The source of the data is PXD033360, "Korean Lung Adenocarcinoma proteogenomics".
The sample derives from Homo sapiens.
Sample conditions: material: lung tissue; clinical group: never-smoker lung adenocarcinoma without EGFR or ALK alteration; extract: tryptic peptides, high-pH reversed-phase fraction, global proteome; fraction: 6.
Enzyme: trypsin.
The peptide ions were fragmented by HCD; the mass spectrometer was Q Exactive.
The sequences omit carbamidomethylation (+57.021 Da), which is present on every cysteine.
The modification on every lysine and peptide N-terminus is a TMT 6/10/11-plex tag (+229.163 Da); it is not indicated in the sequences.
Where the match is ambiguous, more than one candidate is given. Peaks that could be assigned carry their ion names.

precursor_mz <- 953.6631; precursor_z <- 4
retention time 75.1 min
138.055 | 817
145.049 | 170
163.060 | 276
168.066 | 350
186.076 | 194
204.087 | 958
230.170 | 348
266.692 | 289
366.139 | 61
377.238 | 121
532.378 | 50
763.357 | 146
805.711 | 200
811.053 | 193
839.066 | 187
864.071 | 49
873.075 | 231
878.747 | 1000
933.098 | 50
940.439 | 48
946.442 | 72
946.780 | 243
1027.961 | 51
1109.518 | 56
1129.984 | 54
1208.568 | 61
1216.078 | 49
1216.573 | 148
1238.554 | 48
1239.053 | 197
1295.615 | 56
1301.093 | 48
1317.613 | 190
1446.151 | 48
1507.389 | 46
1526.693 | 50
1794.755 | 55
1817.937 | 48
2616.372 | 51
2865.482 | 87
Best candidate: no peptide assigned
Observed mass: 3810.623 Da